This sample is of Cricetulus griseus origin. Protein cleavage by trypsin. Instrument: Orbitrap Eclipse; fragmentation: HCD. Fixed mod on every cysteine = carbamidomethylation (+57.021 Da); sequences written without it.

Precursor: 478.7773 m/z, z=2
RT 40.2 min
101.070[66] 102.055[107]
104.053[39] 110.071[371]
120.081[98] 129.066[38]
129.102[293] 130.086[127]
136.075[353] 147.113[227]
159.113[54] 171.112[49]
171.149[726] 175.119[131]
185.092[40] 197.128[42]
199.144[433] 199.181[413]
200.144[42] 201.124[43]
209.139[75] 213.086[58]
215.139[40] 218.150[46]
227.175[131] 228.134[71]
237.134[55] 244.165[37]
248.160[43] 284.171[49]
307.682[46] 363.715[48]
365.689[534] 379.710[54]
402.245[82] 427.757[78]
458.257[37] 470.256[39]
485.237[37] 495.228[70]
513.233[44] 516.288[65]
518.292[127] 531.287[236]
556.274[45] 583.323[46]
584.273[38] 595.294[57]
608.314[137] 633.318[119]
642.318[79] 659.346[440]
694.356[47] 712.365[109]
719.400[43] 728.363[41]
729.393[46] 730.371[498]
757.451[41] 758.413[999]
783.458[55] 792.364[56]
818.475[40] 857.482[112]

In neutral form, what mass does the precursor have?
The m/z less the proton mass (1.00728), all multiplied by 2, is 955.540 Da.

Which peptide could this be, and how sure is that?
VVVQENLR
Certainty: 98%

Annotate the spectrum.
  175.119 y1
  402.245 y3
  531.287 y4
  659.346 y5
  758.413 y6
  379.710 y6 2+
  857.482 y7
  199.144 b2
  642.318 y5-NH3
  171.149 a2
  485.237 internal QENL
  101.070 immonium Q
  102.055 immonium E

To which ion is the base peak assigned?
The peak at m/z 758.413 comes from y6, that is, the last 6 residues (VQENLR), charge 1+.